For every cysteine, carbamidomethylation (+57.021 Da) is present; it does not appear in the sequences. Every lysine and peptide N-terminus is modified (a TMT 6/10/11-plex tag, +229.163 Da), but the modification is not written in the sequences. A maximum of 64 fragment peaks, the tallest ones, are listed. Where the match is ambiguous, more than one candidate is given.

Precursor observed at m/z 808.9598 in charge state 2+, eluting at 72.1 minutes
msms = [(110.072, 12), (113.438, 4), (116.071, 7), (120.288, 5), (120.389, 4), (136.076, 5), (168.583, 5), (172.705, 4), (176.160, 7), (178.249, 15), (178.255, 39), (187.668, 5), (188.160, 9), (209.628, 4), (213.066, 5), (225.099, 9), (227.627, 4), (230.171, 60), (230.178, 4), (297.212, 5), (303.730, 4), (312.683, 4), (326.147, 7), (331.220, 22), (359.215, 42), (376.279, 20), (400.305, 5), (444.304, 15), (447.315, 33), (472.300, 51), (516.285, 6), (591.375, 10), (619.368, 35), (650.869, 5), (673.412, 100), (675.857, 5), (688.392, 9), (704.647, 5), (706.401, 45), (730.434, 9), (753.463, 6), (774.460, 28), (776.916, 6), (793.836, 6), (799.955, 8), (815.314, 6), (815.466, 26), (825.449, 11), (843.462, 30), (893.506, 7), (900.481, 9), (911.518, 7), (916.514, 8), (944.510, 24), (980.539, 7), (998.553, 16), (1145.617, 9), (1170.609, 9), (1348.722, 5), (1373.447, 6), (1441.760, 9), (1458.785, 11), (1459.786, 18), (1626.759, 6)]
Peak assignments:
m/z 110.072: immonium H
m/z 225.099: SH internal
m/z 230.171: intact tag
m/z 326.147: SHT internal
m/z 331.220: a1
m/z 359.215: b1
m/z 376.279: y1
m/z 444.304: a2
m/z 447.315: y2
m/z 472.300: b2
m/z 591.375: a3
m/z 619.368: b3
m/z 673.412: y4
m/z 688.392: b4-H2O
m/z 706.401: b4
m/z 774.460: y5
m/z 799.955: precursor-H2O++
m/z 815.466: a5
m/z 825.449: b5-H2O
m/z 843.462: b5
m/z 893.506: y6-H2O
m/z 911.518: y6
m/z 916.514: a6
m/z 944.510: b6
m/z 980.539: y7-H2O
m/z 998.553: y7
m/z 1145.617: y8
m/z 1170.609: b8
Top hit: ELFSHTPEAK [99%]
Precursor error: +4.6 ppm; Matched intensity: 71%; Bonds covered: 8 of 9; Protein's organism: Desulfitobacterium hafniense; Measured neutral mass: 1615.905 Da

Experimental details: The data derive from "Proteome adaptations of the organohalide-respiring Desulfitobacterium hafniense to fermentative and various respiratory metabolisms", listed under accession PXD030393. Material from Desulfitobacterium hafniense DCB-2 was analysed. The sample: strain: DCB-2; material: cells; extract: OFF-Gel peptide fraction; fraction: 05. Digestion enzyme: trypsin. Precursors were fragmented using HCD; instrument: Orbitrap Fusion Lumos.